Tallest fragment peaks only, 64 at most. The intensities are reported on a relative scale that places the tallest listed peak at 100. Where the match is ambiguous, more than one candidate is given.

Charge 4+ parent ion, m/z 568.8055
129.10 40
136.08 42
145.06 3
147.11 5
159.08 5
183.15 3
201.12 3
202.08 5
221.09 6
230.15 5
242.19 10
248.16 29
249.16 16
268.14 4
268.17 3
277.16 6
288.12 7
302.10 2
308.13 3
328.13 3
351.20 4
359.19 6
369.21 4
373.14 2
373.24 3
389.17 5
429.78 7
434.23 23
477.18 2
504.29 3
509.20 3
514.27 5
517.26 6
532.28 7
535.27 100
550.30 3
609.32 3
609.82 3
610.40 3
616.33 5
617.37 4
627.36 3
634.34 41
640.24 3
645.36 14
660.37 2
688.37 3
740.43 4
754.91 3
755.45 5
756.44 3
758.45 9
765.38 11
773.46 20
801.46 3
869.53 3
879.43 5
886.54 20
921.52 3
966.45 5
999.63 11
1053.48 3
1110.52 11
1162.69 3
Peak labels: 147.11 is y1, 248.16 is y2, 434.23 is y4, 535.27 is y5, 268.14 is y5^2, 634.34 is y6, 765.38 is y7, 879.43 is y8, 966.45 is y9, 1053.48 is y10, 1110.52 is y11, 242.19 is b2, 773.46 is b7, 886.54 is b8, 999.63 is b9, 1162.69 is b10, 129.10 is y1-H2O, 230.15 is y2-H2O, 359.19 is y3-H2O, 517.26 is y5-H2O, 616.33 is y6-H2O, 755.45 is b7-H2O, 645.36 is b12-NH3^2, 145.06 is internal GS, 159.08 is internal GT, 201.12 is internal VT, 202.08 is internal SN, 221.09 is internal YG, 249.16 is internal YI-CO, 268.17 is internal PLG, 277.16 is internal YI, 288.12 is internal TGE, 308.13 is internal YGS, 369.21 is internal PLGT, 389.17 is internal TGET, 532.28 is internal PLGTY, 136.08 is imm(Y)
Candidate peptides:
1. LKPLGTYILYGSSNMVTGETK (confident, 99%)
Modifications: none; Elemental formula: C102H166N24O32S; Theoretical neutral mass: 2271.1821 Da; Mass error: +4.8 ppm; Matched intensity: 84%; Cleavages seen: 14 of 20; From protein: Synaptic vesicle membrane protein VAT-1 homolog-like (VAT1L, Q9HCJ6); Order not shown by the fragments: L1-K2, P3-Y7, G18-E19

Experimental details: The sample was obtained from Homo sapiens. Peptides were fragmented with HCD.